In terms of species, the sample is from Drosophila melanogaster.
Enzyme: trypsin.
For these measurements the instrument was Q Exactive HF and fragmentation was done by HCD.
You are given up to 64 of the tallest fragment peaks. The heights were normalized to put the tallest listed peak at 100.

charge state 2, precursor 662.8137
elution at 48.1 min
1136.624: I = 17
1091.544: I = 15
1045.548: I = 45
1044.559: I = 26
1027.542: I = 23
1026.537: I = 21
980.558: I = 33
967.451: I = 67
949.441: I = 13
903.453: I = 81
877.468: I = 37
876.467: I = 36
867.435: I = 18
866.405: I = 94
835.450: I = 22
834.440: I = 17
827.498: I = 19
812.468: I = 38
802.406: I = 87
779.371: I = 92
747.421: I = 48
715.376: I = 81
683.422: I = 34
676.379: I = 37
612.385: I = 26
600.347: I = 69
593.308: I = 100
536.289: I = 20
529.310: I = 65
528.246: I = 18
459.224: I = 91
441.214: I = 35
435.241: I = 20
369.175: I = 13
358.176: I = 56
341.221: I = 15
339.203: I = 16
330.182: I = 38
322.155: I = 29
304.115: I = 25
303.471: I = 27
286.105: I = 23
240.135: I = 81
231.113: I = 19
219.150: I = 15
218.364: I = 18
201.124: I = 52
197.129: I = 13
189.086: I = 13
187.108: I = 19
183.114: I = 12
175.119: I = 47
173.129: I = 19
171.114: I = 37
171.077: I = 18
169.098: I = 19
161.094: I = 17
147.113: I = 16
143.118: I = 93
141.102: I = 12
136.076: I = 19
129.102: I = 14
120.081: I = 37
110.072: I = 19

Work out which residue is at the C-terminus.
Arginine [R].

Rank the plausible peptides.
[Gln->pyro-Glu]-QFVTSDAGTIM[Oxidation]R [99%]

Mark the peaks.
593.31 → y5
866.41 → y8
779.37 → y7
459.22 → b4
802.41 → y8-64
715.38 → y7-64
903.45 → y9-64
600.35 → y6-64
967.45 → y9
529.31 → y5-64
358.18 → b3
175.12 → y1
330.18 → a3
120.08 → immonium F
441.21 → b4-18
322.16 → y2
304.12 → int TSD
286.11 → int TSD-18
536.29 → y4
435.24 → y3
231.11 → a2
528.25 → b5-18
949.44 → y9-18

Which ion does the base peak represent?
Assignment for m/z 593.308: y5, i.e. the last 5 residues (GTIMR), charge 1+.

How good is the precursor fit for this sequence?
The mass error is 0.0 ppm, as the calculated m/z is 662.8137.